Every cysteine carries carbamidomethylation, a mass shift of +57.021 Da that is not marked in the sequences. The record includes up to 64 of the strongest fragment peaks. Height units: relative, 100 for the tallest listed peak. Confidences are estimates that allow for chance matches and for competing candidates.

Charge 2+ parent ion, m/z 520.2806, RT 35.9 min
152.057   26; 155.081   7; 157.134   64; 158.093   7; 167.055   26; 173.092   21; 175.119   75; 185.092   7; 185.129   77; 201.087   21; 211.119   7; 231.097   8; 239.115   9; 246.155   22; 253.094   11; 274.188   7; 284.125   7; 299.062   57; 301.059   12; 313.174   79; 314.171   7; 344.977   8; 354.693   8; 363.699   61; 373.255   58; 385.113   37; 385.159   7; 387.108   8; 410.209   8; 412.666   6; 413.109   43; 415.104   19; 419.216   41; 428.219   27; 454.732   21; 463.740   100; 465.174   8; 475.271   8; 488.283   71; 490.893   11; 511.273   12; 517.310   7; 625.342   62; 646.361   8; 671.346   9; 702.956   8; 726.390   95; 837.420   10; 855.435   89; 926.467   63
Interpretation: IAETHDVVR
Reliability: very high, 99%
Mods: none
Intensity explained: 76%
Bonds covered: 8 of 8
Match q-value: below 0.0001
From protein: ATPase AAA-type core domain-containing protein (SPOA0082, Q5LLE5)
Protein positions: 456-464
Organism: Ruegeria pomeroyi
Precursor neutral mass: 1038.547 Da
Assigned peaks: a2 (157.13), y1-17 (158.09), internal-AE-28 (173.09), y1 (175.12), b2 (185.13), internal-AE (201.09), internal-TH-28 (211.12), internal-ET (231.10), internal-TH (239.12), internal-HD (253.09), y2 (274.19), y5^2 (313.17), b3 (314.17), y6-18^2 (354.69), y6^2 (363.70), y3 (373.26), y7-18^2 (419.22), y7^2 (428.22), y8-18^2 (454.73), y8^2 (463.74), y4 (488.28), precursor-18^2 (511.27), y5 (625.34), y6 (726.39), y7-18 (837.42), y7 (855.44), y8 (926.47)

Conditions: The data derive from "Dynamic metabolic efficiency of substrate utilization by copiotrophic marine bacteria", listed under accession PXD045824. Organisms in this study: Alteromonas macleodii and Ruegeria pomeroyi DSS-3. Sample conditions: strain: DSS-3; material: cells; medium: acetate. Protein digestion was performed with trypsin. Mass spectrometer used: Orbitrap Fusion.